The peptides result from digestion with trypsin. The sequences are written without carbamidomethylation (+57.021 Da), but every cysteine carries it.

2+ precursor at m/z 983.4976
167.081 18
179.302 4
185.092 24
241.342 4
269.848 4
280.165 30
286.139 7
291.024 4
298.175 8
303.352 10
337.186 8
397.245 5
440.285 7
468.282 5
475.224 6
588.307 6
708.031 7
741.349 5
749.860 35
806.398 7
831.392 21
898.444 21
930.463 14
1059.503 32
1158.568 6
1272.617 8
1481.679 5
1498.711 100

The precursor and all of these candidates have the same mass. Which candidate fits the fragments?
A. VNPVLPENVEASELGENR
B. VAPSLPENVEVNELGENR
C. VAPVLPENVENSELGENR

B: VAPSLPENVEVNELGENR. Count of matched b and y ions: 2 for A, 12 for B and 3 for C.

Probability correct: 99%
Labelled peaks: internal PS-H2O = 167.08, internal PS = 185.09, internal PSL-H2O = 280.17, internal PSL = 298.18, b(4)-H2O = 337.19, a(5) = 440.29, b(5) = 468.28, y(4) = 475.22, y(5) = 588.31, y(13)-NH3^2+ = 741.35, y(13)^2+ = 749.86, y(14)^2+ = 806.40, y(7) = 831.39, y(16)^2+ = 898.44, y(8) = 930.46, y(9) = 1059.50, y(10) = 1158.57, y(11) = 1272.62, y(13)-NH3 = 1481.68, y(13) = 1498.71